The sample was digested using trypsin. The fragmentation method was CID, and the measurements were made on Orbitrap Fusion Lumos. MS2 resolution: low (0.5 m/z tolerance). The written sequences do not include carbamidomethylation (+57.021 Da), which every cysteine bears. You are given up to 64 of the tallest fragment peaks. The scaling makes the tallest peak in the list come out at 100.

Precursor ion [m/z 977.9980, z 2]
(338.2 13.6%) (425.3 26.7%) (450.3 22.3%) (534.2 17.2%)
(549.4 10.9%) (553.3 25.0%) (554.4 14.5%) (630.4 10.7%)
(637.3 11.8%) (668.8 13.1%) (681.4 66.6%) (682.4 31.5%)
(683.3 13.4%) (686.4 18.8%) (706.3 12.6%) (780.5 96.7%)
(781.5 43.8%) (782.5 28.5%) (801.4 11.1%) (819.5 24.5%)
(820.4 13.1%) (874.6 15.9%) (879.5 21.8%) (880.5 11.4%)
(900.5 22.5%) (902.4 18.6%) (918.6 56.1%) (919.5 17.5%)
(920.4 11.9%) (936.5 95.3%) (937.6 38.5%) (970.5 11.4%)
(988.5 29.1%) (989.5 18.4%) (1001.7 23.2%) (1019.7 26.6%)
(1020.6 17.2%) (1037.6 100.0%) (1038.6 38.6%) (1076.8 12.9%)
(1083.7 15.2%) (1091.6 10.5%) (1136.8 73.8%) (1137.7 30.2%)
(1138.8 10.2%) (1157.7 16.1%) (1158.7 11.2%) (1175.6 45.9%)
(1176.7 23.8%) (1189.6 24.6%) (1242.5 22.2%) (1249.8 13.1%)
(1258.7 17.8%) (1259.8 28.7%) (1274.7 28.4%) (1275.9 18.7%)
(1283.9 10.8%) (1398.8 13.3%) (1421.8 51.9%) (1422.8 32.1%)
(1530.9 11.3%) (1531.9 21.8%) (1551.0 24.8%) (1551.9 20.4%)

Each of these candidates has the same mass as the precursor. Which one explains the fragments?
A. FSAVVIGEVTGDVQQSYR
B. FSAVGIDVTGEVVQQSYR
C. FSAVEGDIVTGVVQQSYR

Pick C, FSAVEGDIVTGVVQQSYR. How many b and y ions does each candidate match? 10 for A, 11 for B and 21 for C.

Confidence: 99%
Labelled peaks: 338.2 [y_2]; 425.3 [y_3]; 553.3 [y_4]; 681.4 [y_5]; 780.5 [y_6]; 879.5 [y_7]; 936.5 [y_8]; 1037.6 [y_9]; 1136.8 [y_10]; 1249.8 [y_11]; 1421.8 [y_13]; 534.2 [b_5]; 706.3 [b_7]; 819.5 [b_8]; 918.6 [b_9]; 1019.7 [b_10]; 1175.6 [b_12]; 1274.7 [b_13]; 1530.9 [b_15]; 801.4 [b_8-H2O]; 900.5 [b_9-H2O]; 1001.7 [b_10-H2O]; 1157.7 [b_12-H2O]; 682.4 [y_5 iso1]; 781.5 [y_6 iso1]; 820.4 [b_8 iso1]; 880.5 [y_7 iso1]; 937.6 [y_8 iso1]; 1038.6 [y_9 iso1]; 1137.7 [y_10 iso1]; 1158.7 [b_12-H2O iso1]; 1176.7 [b_12 iso1]; 1422.8 [y_13 iso1]